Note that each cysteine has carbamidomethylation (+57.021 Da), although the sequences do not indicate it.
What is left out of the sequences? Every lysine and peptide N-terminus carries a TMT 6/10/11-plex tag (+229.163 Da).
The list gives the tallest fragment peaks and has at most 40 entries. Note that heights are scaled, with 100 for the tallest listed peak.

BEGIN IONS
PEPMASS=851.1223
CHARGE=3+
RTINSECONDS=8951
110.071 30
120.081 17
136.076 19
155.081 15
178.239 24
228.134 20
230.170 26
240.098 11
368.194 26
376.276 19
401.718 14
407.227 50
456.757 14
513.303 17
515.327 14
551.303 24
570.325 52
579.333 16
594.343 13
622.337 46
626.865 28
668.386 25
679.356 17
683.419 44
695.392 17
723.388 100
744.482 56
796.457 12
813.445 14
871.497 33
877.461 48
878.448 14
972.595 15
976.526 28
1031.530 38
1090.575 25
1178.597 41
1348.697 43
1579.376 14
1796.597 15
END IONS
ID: SSFATPGVNIGLFCSTPAVALGR
Reliability: 0.99
Modified residues: only the fixed ones
Monoisotopic mass: 2550.3467 Da
Error: -0.7 ppm
Share of listed intensity explained: 56%
Cleavages seen: 12 of 22
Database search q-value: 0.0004
Source protein: Enoyl-CoA hydratase domain-containing protein 3, mitochondrial (ECHDC3, A0ABI7XWY7)
Location: 161-183
Species: Felis catus
Peak assignments:
ion	m/z
y5	515.33
y7	683.42
y9	871.50
y10	1031.53
y11	1178.60
y13	1348.70
b3	551.30
b4	622.34
b5	723.39
b7	877.46
b8	976.53
b9	1090.58
a4	594.34
a5	695.39
internal PG	155.08
internal NI	228.13
internal PGVN	368.19
imm(F)	120.08
whole tag	230.17

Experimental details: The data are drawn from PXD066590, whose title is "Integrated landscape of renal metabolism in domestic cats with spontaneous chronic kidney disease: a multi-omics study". Biological source: Felis catus. The sample: material: kidney medulla. Peptides were produced with trypsin as the protease. Recorded on Orbitrap Fusion Lumos.